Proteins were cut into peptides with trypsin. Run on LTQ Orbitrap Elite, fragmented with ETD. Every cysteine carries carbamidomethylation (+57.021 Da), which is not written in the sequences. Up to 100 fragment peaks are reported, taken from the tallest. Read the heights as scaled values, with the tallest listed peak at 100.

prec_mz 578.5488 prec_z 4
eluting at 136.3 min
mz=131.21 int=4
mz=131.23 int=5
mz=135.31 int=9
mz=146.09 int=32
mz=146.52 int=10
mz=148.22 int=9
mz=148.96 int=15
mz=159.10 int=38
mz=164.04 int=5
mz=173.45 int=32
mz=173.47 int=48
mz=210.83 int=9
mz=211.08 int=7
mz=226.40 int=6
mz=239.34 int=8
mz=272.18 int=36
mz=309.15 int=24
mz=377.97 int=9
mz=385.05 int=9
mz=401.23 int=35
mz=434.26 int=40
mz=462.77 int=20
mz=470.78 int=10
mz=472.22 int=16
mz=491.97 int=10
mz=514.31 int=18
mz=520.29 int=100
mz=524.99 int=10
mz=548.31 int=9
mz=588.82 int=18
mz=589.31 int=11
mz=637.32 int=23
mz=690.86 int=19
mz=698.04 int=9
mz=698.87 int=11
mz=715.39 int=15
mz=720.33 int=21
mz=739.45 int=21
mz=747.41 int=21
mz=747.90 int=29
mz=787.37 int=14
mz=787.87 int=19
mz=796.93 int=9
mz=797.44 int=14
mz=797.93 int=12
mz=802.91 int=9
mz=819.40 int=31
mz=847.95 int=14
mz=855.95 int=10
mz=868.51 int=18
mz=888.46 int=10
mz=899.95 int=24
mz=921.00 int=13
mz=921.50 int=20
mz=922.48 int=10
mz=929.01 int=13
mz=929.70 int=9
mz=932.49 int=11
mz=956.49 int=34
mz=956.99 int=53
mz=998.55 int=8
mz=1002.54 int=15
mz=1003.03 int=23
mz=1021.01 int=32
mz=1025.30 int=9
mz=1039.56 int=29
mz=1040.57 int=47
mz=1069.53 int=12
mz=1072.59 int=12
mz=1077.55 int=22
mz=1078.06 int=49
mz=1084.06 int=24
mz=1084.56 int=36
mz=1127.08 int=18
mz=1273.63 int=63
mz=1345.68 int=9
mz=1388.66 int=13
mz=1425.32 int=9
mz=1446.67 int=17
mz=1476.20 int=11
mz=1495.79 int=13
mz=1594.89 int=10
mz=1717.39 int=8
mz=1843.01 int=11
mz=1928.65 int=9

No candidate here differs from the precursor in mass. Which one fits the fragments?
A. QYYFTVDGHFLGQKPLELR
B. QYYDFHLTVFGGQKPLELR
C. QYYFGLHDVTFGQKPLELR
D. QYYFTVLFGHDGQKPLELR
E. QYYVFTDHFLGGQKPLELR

Best fit: D

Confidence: 90%
Identified fragments:
c1 146.09
z1 159.10
z2 272.18
c2 309.15
z3 401.23
z7++ 434.26
z8++ 462.77
c3 472.22
z4 514.31
z9++ 520.29
z10++ 588.82
c10++ 637.32
z12++ 690.86
c5 720.33
z6 739.45
z13++ 747.41
z13++ isotope 747.90
c13++ 787.37
c13++ isotope 787.87
z14++ 796.93
c6 819.40
c15++ 899.95
z16++ 921.00
z16++ isotope 921.50
c7 932.49
c16++ 956.49
c16++ isotope 956.99
z17++ 1002.54
z17++ isotope 1003.03
c17++ 1021.01
z9 1039.56
z9+H 1040.57
c18++ 1077.55
c18++ isotope 1078.06
z18++ 1084.06
z18++ isotope 1084.56
c10 1273.63
c11 1388.66